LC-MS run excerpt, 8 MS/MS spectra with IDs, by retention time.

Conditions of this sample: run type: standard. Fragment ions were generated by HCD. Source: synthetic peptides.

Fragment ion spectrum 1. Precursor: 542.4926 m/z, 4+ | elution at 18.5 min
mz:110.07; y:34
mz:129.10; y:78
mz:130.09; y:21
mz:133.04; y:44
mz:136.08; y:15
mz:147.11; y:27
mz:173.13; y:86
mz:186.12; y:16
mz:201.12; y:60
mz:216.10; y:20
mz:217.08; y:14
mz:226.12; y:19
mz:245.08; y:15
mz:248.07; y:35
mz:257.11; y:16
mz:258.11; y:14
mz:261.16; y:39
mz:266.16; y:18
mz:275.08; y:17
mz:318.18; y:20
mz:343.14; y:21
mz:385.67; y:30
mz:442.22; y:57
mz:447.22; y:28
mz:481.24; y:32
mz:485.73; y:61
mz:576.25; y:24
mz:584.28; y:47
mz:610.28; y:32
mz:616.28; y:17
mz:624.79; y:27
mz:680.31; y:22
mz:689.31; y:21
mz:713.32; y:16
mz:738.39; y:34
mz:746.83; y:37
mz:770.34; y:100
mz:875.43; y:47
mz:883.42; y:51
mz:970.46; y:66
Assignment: ISC(cam)TNVDEC(cam)NVHKEGYNK 0.99
PTMs: carbamidomethylation on C3 and carbamidomethylation on C9
Precursor mass error: -2.6 ppm
Matched intensity: 65%
Cleavages seen: 10 of 17
Interpreted peaks:
mz:110.07; y:34; id:Imm-H
mz:129.10; y:78; id:y1-H2O
mz:130.09; y:21; id:y1-NH3
mz:133.04; y:44; id:Imm-C(cam)
mz:136.08; y:15; id:Imm-Y
mz:147.11; y:27; id:y1
mz:173.13; y:86; id:a2
mz:186.12; y:16; id:?
mz:201.12; y:60; id:b2
mz:216.10; y:20; id:internal TN
mz:217.08; y:14; id:internal DE-CO
mz:226.12; y:19; id:?
mz:245.08; y:15; id:internal DE
mz:248.07; y:35; id:internal SC(cam)
mz:257.11; y:16; id:?
mz:258.11; y:14; id:?
mz:261.16; y:39; id:y2
mz:266.16; y:18; id:internal HK
mz:275.08; y:17; id:internal C(cam)N
mz:318.18; y:20; id:?
mz:343.14; y:21; id:b3-H2O
mz:385.67; y:30; id:?
mz:442.22; y:57; id:?
mz:447.22; y:28; id:?
mz:481.24; y:32; id:y4
mz:485.73; y:61; id:?
mz:576.25; y:24; id:b5
mz:584.28; y:47; id:?
mz:610.28; y:32; id:y5
mz:616.28; y:17; id:y10-NH3^2
mz:624.79; y:27; id:y10^2
mz:680.31; y:22; id:y11-H2O^2
mz:689.31; y:21; id:y11^2
mz:713.32; y:16; id:?
mz:738.39; y:34; id:?
mz:746.83; y:37; id:y12^2
mz:770.34; y:100; id:b13-H2O^2
mz:875.43; y:47; id:y7
mz:883.42; y:51; id:?
mz:970.46; y:66; id:?

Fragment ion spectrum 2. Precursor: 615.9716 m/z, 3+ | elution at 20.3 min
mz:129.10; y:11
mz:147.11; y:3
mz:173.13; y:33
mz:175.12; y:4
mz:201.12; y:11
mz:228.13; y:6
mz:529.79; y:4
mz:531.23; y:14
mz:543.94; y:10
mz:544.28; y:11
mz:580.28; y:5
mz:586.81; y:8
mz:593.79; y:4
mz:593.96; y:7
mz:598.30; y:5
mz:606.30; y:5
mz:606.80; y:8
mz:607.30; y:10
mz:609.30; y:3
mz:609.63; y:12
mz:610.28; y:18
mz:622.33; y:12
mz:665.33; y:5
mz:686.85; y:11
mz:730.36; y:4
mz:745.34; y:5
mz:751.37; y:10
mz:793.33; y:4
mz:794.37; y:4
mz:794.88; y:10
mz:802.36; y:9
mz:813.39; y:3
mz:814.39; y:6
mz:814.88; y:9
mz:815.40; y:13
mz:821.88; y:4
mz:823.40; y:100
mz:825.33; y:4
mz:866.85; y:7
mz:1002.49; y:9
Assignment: SIGSEEANGGTPQSRISR 0.90
PTMs: none
Precursor mass error: -2.5 ppm
Matched intensity: 52%
Cleavages seen: 8 of 17
Interpreted peaks:
mz:129.10; y:11; id:?
mz:147.11; y:3; id:?
mz:173.13; y:33; id:a2
mz:175.12; y:4; id:y1
mz:201.12; y:11; id:b2
mz:228.13; y:6; id:?
mz:529.79; y:4; id:y10^2
mz:531.23; y:14; id:?
mz:543.94; y:10; id:?
mz:544.28; y:11; id:?
mz:580.28; y:5; id:?
mz:586.81; y:8; id:y11^2
mz:593.79; y:4; id:?
mz:593.96; y:7; id:?
mz:598.30; y:5; id:?
mz:606.30; y:5; id:?
mz:606.80; y:8; id:?
mz:607.30; y:10; id:?
mz:609.30; y:3; id:?
mz:609.63; y:12; id:?
mz:610.28; y:18; id:?
mz:622.33; y:12; id:y12^2
mz:665.33; y:5; id:?
mz:686.85; y:11; id:y13^2
mz:730.36; y:4; id:?
mz:745.34; y:5; id:?
mz:751.37; y:10; id:y14^2
mz:793.33; y:4; id:?
mz:794.37; y:4; id:?
mz:794.88; y:10; id:y15^2
mz:802.36; y:9; id:?
mz:813.39; y:3; id:?
mz:814.39; y:6; id:y16-H2O^2
mz:814.88; y:9; id:y16-NH3^2
mz:815.40; y:13; id:?
mz:821.88; y:4; id:?
mz:823.40; y:100; id:y16^2
mz:825.33; y:4; id:?
mz:866.85; y:7; id:?
mz:1002.49; y:9; id:?

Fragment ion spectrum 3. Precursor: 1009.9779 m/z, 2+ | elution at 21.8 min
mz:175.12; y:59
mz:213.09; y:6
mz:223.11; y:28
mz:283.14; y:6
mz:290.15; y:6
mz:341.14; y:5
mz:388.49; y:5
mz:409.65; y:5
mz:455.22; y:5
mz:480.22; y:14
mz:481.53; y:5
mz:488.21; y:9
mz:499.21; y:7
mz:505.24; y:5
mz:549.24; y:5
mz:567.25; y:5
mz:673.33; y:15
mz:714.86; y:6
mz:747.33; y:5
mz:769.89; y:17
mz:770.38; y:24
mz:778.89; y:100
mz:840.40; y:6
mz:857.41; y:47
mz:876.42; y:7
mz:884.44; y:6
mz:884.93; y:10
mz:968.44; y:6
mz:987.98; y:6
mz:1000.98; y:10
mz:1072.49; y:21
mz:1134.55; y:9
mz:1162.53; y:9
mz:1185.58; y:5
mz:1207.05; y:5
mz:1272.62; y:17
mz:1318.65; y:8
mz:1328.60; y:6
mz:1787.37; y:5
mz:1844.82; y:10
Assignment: SYPDQRSISQPSPANTDR 0.99
PTMs: none
Precursor mass error: -2.0 ppm
Matched intensity: 85%
Cleavages seen: 11 of 17
Interpreted peaks:
mz:175.12; y:59; id:y1
mz:213.09; y:6; id:internal PD
mz:223.11; y:28; id:a2
mz:283.14; y:6; id:internal PAN
mz:290.15; y:6; id:y2
mz:341.14; y:5; id:?
mz:388.49; y:5; id:?
mz:409.65; y:5; id:?
mz:455.22; y:5; id:?
mz:480.22; y:14; id:?
mz:481.53; y:5; id:?
mz:488.21; y:9; id:y4-NH3
mz:499.21; y:7; id:internal PANTD
mz:505.24; y:5; id:y4
mz:549.24; y:5; id:?
mz:567.25; y:5; id:?
mz:673.33; y:15; id:y6
mz:714.86; y:6; id:y13^2
mz:747.33; y:5; id:b6
mz:769.89; y:17; id:y14-H2O^2
mz:770.38; y:24; id:y14-NH3^2
mz:778.89; y:100; id:y14^2
mz:840.40; y:6; id:y8-NH3
mz:857.41; y:47; id:y8
mz:876.42; y:7; id:y16-NH3^2
mz:884.44; y:6; id:?
mz:884.93; y:10; id:y16^2
mz:968.44; y:6; id:y9-NH3
mz:987.98; y:6; id:?
mz:1000.98; y:10; id:precursor-H2O^2
mz:1072.49; y:21; id:y10
mz:1134.55; y:9; id:a10
mz:1162.53; y:9; id:b10
mz:1185.58; y:5; id:y11
mz:1207.05; y:5; id:?
mz:1272.62; y:17; id:y12
mz:1318.65; y:8; id:?
mz:1328.60; y:6; id:b12-H2O
mz:1787.37; y:5; id:?
mz:1844.82; y:10; id:b17

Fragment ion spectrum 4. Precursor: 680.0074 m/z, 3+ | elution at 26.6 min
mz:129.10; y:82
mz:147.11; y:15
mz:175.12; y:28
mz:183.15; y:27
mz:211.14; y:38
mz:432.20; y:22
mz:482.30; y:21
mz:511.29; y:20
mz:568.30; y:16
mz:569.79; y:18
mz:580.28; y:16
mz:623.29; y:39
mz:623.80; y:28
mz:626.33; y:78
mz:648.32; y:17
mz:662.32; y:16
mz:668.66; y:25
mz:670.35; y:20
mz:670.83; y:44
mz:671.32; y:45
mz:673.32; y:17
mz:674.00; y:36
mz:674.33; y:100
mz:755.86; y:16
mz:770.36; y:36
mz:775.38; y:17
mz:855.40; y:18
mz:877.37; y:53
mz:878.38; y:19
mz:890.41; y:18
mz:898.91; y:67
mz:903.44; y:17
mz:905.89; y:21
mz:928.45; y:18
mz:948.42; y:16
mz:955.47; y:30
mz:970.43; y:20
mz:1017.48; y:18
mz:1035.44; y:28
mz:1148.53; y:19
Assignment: KLSAELAGNHNQELTPC(cam)R 0.90
PTMs: carbamidomethylation on C17
Precursor mass error: -2.8 ppm
Matched intensity: 31%
Cleavages seen: 8 of 17
Interpreted peaks:
mz:129.10; y:82; id:?
mz:147.11; y:15; id:?
mz:175.12; y:28; id:y1
mz:183.15; y:27; id:?
mz:211.14; y:38; id:?
mz:432.20; y:22; id:y3
mz:482.30; y:21; id:?
mz:511.29; y:20; id:b5-H2O
mz:568.30; y:16; id:b11^2
mz:569.79; y:18; id:?
mz:580.28; y:16; id:?
mz:623.29; y:39; id:?
mz:623.80; y:28; id:?
mz:626.33; y:78; id:?
mz:648.32; y:17; id:?
mz:662.32; y:16; id:?
mz:668.66; y:25; id:?
mz:670.35; y:20; id:?
mz:670.83; y:44; id:?
mz:671.32; y:45; id:?
mz:673.32; y:17; id:?
mz:674.00; y:36; id:?
mz:674.33; y:100; id:precursor-NH3^3
mz:755.86; y:16; id:?
mz:770.36; y:36; id:?
mz:775.38; y:17; id:y6
mz:855.40; y:18; id:y15^2
mz:877.37; y:53; id:?
mz:878.38; y:19; id:?
mz:890.41; y:18; id:y16-NH3^2
mz:898.91; y:67; id:y16^2
mz:903.44; y:17; id:y7
mz:905.89; y:21; id:?
mz:928.45; y:18; id:?
mz:948.42; y:16; id:?
mz:955.47; y:30; id:y17^2
mz:970.43; y:20; id:?
mz:1017.48; y:18; id:y8
mz:1035.44; y:28; id:?
mz:1148.53; y:19; id:?

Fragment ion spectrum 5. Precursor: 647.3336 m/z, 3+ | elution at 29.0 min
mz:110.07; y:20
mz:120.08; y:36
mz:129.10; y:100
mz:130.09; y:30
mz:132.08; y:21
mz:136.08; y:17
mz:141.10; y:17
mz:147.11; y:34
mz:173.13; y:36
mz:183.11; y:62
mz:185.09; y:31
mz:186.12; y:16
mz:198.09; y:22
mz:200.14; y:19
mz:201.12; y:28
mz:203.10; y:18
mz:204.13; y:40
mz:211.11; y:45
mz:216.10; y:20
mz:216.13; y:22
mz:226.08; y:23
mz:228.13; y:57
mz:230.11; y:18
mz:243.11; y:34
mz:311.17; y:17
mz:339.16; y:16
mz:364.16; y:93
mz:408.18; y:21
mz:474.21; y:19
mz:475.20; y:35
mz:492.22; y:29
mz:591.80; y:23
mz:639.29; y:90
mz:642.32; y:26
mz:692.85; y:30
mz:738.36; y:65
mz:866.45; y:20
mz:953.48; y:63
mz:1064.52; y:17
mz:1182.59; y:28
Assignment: LNQSLTTTQSKVFQC(cam)GK 0.99
PTMs: carbamidomethylation on C15
Precursor mass error: -2.2 ppm
Matched intensity: 90%
Cleavages seen: 12 of 16
Interpreted peaks:
mz:110.07; y:20; id:?
mz:120.08; y:36; id:Imm-F
mz:129.10; y:100; id:y1-H2O
mz:130.09; y:30; id:y1-NH3
mz:132.08; y:21; id:?
mz:136.08; y:17; id:?
mz:141.10; y:17; id:?
mz:147.11; y:34; id:y1
mz:173.13; y:36; id:internal SL-CO
mz:183.11; y:62; id:internal SL-H2O
mz:185.09; y:31; id:internal TT-H2O
mz:186.12; y:16; id:y2-H2O
mz:198.09; y:22; id:internal QS-H2O
mz:200.14; y:19; id:a2
mz:201.12; y:28; id:internal SL
mz:203.10; y:18; id:internal TT
mz:204.13; y:40; id:y2
mz:211.11; y:45; id:b2-NH3
mz:216.10; y:20; id:internal QS
mz:216.13; y:22; id:internal SK
mz:226.08; y:23; id:?
mz:228.13; y:57; id:b2
mz:230.11; y:18; id:internal TQ
mz:243.11; y:34; id:internal NQ
mz:311.17; y:17; id:?
mz:339.16; y:16; id:b3-NH3
mz:364.16; y:93; id:y3
mz:408.18; y:21; id:?
mz:474.21; y:19; id:y4-H2O
mz:475.20; y:35; id:y4-NH3
mz:492.22; y:29; id:y4
mz:591.80; y:23; id:y10^2
mz:639.29; y:90; id:y5
mz:642.32; y:26; id:y11^2
mz:692.85; y:30; id:y12^2
mz:738.36; y:65; id:y6
mz:866.45; y:20; id:y7
mz:953.48; y:63; id:y8
mz:1064.52; y:17; id:y9-NH3
mz:1182.59; y:28; id:y10

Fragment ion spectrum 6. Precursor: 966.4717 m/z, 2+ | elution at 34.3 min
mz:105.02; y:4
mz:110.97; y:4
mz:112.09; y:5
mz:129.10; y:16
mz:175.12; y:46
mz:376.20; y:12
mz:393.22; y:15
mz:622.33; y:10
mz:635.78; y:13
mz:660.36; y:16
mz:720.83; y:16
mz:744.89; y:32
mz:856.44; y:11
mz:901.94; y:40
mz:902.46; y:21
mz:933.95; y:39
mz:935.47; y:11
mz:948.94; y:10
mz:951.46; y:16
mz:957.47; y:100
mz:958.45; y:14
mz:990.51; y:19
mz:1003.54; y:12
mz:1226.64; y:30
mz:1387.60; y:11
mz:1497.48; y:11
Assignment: EQGEASSPRGLC(cam)PAVAFR 0.90
PTMs: carbamidomethylation on C12
Precursor mass error: -1.6 ppm
Matched intensity: 61%
Cleavages seen: 7 of 17
Interpreted peaks:
mz:105.02; y:4; id:?
mz:110.97; y:4; id:?
mz:112.09; y:5; id:Imm-R-NH3
mz:129.10; y:16; id:?
mz:175.12; y:46; id:y1
mz:376.20; y:12; id:y3-NH3
mz:393.22; y:15; id:y3
mz:622.33; y:10; id:y11^2
mz:635.78; y:13; id:?
mz:660.36; y:16; id:?
mz:720.83; y:16; id:b14^2
mz:744.89; y:32; id:y14^2
mz:856.44; y:11; id:?
mz:901.94; y:40; id:y17^2
mz:902.46; y:21; id:?
mz:933.95; y:39; id:?
mz:935.47; y:11; id:?
mz:948.94; y:10; id:?
mz:951.46; y:16; id:?
mz:957.47; y:100; id:precursor-H2O^2
mz:958.45; y:14; id:?
mz:990.51; y:19; id:y9
mz:1003.54; y:12; id:?
mz:1226.64; y:30; id:y11-NH3
mz:1387.60; y:11; id:?
mz:1497.48; y:11; id:?

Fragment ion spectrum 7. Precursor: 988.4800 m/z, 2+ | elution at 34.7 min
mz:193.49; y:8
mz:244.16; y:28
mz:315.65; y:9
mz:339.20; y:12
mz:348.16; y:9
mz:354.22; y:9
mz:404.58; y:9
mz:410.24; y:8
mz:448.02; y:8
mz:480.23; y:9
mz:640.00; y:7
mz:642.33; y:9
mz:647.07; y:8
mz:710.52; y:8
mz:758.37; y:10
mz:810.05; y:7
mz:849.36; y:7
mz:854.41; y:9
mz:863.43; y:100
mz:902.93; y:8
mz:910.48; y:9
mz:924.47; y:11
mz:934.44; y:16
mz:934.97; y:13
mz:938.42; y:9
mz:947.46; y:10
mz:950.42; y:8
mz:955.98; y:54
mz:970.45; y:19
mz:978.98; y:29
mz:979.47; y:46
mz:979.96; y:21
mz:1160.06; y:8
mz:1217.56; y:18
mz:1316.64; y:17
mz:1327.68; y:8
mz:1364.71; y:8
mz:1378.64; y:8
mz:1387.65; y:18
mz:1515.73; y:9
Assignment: SYPIQAVEEEASGDKQPK 0.90
PTMs: none
Precursor mass error: -4.0 ppm
Matched intensity: 48%
Cleavages seen: 7 of 17
Interpreted peaks:
mz:193.49; y:8; id:?
mz:244.16; y:28; id:y2
mz:315.65; y:9; id:?
mz:339.20; y:12; id:internal PIQ
mz:348.16; y:9; id:b3
mz:354.22; y:9; id:?
mz:404.58; y:9; id:?
mz:410.24; y:8; id:?
mz:448.02; y:8; id:?
mz:480.23; y:9; id:?
mz:640.00; y:7; id:?
mz:642.33; y:9; id:b6-H2O
mz:647.07; y:8; id:?
mz:710.52; y:8; id:?
mz:758.37; y:10; id:y14^2
mz:810.05; y:7; id:?
mz:849.36; y:7; id:?
mz:854.41; y:9; id:?
mz:863.43; y:100; id:y16^2
mz:902.93; y:8; id:?
mz:910.48; y:9; id:?
mz:924.47; y:11; id:?
mz:934.44; y:16; id:?
mz:934.97; y:13; id:?
mz:938.42; y:9; id:?
mz:947.46; y:10; id:?
mz:950.42; y:8; id:?
mz:955.98; y:54; id:?
mz:970.45; y:19; id:?
mz:978.98; y:29; id:?
mz:979.47; y:46; id:precursor-H2O^2
mz:979.96; y:21; id:precursor-NH3^2
mz:1160.06; y:8; id:?
mz:1217.56; y:18; id:b11
mz:1316.64; y:17; id:y12
mz:1327.68; y:8; id:?
mz:1364.71; y:8; id:?
mz:1378.64; y:8; id:?
mz:1387.65; y:18; id:y13
mz:1515.73; y:9; id:y14

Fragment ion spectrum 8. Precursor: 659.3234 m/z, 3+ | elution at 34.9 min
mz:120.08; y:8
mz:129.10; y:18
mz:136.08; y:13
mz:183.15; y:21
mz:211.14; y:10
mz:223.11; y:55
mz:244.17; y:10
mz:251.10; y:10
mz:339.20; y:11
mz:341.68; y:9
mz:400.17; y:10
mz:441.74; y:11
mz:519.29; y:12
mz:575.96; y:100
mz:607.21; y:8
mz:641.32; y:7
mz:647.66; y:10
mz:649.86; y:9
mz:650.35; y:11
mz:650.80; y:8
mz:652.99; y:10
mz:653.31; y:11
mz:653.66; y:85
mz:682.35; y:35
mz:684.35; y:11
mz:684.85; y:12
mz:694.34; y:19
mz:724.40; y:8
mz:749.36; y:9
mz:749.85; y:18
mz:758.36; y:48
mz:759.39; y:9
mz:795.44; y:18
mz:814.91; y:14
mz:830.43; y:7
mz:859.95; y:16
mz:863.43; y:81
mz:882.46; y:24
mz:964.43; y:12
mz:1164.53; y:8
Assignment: SYPIQAVEEEASGDKQPK 0.90
PTMs: none
Precursor mass error: -2.6 ppm
Matched intensity: 53%
Cleavages seen: 6 of 17
Interpreted peaks:
mz:120.08; y:8; id:?
mz:129.10; y:18; id:y1-H2O
mz:136.08; y:13; id:Imm-Y
mz:183.15; y:21; id:?
mz:211.14; y:10; id:?
mz:223.11; y:55; id:a2
mz:244.17; y:10; id:y2
mz:251.10; y:10; id:b2
mz:339.20; y:11; id:internal PIQ
mz:341.68; y:9; id:?
mz:400.17; y:10; id:?
mz:441.74; y:11; id:?
mz:519.29; y:12; id:?
mz:575.96; y:100; id:y16^3
mz:607.21; y:8; id:?
mz:641.32; y:7; id:?
mz:647.66; y:10; id:?
mz:649.86; y:9; id:?
mz:650.35; y:11; id:?
mz:650.80; y:8; id:?
mz:652.99; y:10; id:?
mz:653.31; y:11; id:precursor-H2O^3
mz:653.66; y:85; id:?
mz:682.35; y:35; id:?
mz:684.35; y:11; id:?
mz:684.85; y:12; id:?
mz:694.34; y:19; id:y13^2
mz:724.40; y:8; id:?
mz:749.36; y:9; id:y14-H2O^2
mz:749.85; y:18; id:y14-NH3^2
mz:758.36; y:48; id:y14^2
mz:759.39; y:9; id:?
mz:795.44; y:18; id:?
mz:814.91; y:14; id:y15^2
mz:830.43; y:7; id:y8
mz:859.95; y:16; id:?
mz:863.43; y:81; id:y16^2
mz:882.46; y:24; id:?
mz:964.43; y:12; id:?
mz:1164.53; y:8; id:?